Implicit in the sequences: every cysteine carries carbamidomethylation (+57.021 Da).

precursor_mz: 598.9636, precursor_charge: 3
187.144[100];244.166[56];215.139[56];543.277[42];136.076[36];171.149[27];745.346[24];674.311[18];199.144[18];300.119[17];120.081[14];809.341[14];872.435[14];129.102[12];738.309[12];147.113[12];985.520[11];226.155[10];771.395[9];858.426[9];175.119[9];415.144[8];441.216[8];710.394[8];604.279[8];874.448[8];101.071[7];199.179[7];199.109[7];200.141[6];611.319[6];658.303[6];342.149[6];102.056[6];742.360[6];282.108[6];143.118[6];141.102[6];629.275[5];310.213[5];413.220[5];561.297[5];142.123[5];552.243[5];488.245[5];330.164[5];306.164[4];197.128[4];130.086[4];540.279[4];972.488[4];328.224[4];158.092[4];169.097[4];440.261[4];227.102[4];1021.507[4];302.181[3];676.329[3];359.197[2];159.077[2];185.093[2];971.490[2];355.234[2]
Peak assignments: {"102.056": "E immonium", "136.076": "Y immonium", "158.092": "y1-NH3", "171.149": "a2", "175.119": "y1", "199.144": "b2", "488.245": "y4-CH4SO", "552.243": "y4", "611.319": "b6", "674.311": "y6-CH4SO", "710.394": "b7", "738.309": "y6", "745.346": "y7-CH4SO", "809.341": "y7", "858.426": "y8-CH4SO"}
Matches:
- VVAPPM[+15.9949]VYIAGEEM[+15.9949]TR (prob. 90%)
PTMs: oxidation on M6 and oxidation on M14
Elemental formula: C78H127N19O25S2
Calculated monoisotopic mass: 1793.8692 Da
Cleavages seen: 7 of 15

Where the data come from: The material is from Phaeodactylum tricornutum. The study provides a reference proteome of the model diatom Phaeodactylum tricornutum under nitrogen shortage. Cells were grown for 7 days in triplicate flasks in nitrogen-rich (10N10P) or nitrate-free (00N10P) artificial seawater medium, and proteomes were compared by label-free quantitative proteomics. Recorded for this sample: strain: Pt1 CCMP2561; material: cells; time: 7 days. The digestion used trypsin. Measured on Q Exactive HF (HCD).